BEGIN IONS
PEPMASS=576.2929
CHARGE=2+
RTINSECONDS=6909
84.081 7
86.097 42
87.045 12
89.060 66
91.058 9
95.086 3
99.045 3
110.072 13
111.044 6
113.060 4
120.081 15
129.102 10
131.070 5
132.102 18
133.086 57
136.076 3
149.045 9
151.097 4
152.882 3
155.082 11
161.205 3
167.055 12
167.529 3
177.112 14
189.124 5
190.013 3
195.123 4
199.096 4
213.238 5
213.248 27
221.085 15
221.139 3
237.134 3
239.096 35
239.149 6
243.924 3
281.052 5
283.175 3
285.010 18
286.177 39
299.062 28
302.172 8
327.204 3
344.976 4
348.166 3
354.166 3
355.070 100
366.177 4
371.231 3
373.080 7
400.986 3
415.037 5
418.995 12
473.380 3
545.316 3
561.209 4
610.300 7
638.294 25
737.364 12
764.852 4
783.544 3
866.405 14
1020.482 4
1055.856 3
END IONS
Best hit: [-17.0265]-QELFHVEPGL [99%]
Modifications: cyclisation to pyroglutamate on the N-terminus | Error: +4.7 ppm | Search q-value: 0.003 | Taxon: Homo sapiens | Residues the ladder does not order: Q1-L3, F4-H5
Explained peaks: 132.102 (y1) | 189.124 (y2) | 286.177 (y3) | 354.166 (b3) | 638.294 (b5) | 737.364 (b6) | 866.405 (b7) | 1020.482 (b9) | 610.300 (a5) | 348.166 (int. HVE-H2O) | 366.177 (int. HVE) | 86.097 (immonium L/I) | 110.072 (immonium H) | 120.081 (immonium F)

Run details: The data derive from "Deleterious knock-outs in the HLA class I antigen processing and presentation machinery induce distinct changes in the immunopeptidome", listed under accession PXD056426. Species of origin: Homo sapiens. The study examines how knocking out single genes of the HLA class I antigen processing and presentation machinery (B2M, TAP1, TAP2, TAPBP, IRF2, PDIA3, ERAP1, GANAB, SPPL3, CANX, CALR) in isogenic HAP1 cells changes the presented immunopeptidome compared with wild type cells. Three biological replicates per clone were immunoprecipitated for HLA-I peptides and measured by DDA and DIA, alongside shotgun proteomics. Experimental condition: strain: HAP1; material: cultured cells; extract: HLA class I immunopeptides (W6/32 immunoprecipitation). Take into account that no protease digestion was applied to these peptides. Run on Q Exactive HF, fragmented with HCD.